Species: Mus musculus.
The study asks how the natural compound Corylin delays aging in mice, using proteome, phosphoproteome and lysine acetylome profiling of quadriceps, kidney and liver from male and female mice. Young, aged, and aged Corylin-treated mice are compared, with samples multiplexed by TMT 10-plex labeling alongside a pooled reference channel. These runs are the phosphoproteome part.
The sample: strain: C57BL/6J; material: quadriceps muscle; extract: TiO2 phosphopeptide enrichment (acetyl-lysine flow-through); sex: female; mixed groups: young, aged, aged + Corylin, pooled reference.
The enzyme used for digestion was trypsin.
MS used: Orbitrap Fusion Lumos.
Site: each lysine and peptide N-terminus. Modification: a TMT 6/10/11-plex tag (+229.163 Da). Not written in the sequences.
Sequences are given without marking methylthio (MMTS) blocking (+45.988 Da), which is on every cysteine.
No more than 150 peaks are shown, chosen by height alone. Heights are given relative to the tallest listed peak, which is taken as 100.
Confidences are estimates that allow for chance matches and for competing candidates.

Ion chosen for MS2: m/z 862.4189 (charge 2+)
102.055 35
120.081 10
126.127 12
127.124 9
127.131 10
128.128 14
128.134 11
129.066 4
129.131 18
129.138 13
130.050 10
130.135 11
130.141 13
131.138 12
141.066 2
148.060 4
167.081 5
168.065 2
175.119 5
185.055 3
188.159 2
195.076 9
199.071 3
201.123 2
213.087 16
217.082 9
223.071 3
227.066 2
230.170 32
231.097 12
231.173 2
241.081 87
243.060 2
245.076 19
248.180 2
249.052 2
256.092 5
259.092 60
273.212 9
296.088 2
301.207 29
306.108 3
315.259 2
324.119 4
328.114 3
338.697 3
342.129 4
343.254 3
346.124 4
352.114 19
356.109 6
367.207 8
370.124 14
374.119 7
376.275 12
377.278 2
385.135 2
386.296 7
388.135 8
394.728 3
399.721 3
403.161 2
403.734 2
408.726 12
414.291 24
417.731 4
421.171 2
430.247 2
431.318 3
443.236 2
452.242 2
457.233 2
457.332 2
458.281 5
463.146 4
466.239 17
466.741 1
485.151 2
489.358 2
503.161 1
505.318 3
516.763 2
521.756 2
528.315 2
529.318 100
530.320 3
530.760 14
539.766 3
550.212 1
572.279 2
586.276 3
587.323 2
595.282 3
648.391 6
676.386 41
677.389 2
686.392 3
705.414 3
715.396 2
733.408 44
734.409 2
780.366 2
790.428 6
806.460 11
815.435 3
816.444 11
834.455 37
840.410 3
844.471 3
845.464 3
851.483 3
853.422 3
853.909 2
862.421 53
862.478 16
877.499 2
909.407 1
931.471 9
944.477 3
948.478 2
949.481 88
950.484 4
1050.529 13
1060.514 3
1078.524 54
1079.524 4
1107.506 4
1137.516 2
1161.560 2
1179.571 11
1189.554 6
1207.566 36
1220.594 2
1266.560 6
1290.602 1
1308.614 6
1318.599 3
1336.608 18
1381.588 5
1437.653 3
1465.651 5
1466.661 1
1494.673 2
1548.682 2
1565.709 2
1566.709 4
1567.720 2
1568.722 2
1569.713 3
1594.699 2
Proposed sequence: IDEVEEM[Dioxidation]LTNNR
Reliability: tentative, 40%
Alternatives: other (tentative, 60%)
Measured neutral mass: 1722.823 Da
Matched peaks: y1+ (175.12), y6+ (780.37), y7+ (909.41), y9+ (1137.52), y10+ (1266.56), y11+ (1381.59), b1+ (343.25), b2+ (458.28), b3+ (587.32), b4+ (686.39), b5+ (815.44), b6+ (944.48), b7+ (1107.51), b8+ (1220.59), a1+ (315.26), prec-H2O++ (853.42), prec-NH3++ (853.91), prec++ (862.42), E immonium (102.06), intact tag (230.17), reporter ion (126.13), reporter ion (127.12), reporter ion (127.13), reporter ion (128.13), reporter ion (128.13), reporter ion (129.13), reporter ion (129.14), reporter ion (130.14), reporter ion (130.14), reporter ion (131.14), intact tag iso1 (231.17)